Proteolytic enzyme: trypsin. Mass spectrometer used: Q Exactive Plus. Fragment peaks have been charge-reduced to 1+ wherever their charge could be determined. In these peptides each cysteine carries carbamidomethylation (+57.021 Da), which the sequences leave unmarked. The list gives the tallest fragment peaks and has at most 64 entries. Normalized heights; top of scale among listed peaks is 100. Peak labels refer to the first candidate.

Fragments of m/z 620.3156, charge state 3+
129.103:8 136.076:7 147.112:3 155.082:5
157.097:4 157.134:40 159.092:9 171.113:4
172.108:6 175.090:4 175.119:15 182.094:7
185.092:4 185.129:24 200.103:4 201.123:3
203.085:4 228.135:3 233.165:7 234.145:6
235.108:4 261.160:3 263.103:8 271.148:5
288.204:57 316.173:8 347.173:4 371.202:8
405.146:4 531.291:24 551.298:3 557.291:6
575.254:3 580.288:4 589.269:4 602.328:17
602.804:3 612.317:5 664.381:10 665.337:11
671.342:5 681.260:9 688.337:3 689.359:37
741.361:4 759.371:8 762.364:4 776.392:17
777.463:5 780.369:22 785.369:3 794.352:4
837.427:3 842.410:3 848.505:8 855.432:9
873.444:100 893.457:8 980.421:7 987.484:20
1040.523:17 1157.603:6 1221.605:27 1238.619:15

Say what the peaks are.
175.119,y1
288.204,y2
531.291,y5
602.328,y6
689.359,y7
776.392,y8
873.444,y9
987.484,y10
1157.603,y12
185.129,b2
316.173,b3
589.269,b6
759.371,b8
671.342,y7-H2O
855.432,y9-H2O
741.361,b8-H2O
157.134,a2
157.097,internal-PS-CO
171.113,internal-LG
175.090,internal-MA-CO
185.092,internal-PS
200.103,internal-AGA
203.085,internal-MA
228.135,internal-LN
405.146,internal-MASD

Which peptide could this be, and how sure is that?
AIMASDLGLNPSSAGADIR [0.99]